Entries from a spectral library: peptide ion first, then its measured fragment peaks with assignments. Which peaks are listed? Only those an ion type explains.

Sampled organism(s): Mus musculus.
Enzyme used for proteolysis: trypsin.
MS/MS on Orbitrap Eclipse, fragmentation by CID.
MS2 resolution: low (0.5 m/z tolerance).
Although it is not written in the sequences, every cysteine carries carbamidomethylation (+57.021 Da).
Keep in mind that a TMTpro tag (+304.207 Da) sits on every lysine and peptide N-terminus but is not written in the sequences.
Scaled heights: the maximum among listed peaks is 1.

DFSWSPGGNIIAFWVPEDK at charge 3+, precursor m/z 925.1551
396.79 [0.048] (y4 2+)
451.32 [0.053] (y1)
566.33 [0.034] (y2)
626.93 [0.040] (b9 2+)
683.25 [0.034] (b10 2+)
740.33 [0.093] (b11 2+)
775.72 [0.446] (b12 2+)
792.41 [1.000] (y4)
793.42 [0.446] (y4 13C)
840.45 [0.179] (b4)
849.38 [0.176] (b13 2+)
891.51 [0.174] (y5)
892.40 [0.101] (y5 13C)
942.40 [0.560] (b14 2+)
991.81 [0.819] (b15 2+)
1077.51 [0.057] (y6)
1224.84 [0.125] (y7)
1225.66 [0.047] (y7 13C)
1549.83 [0.039] (b12)
1550.73 [0.030] (b12 13C)
Match probability: 0.99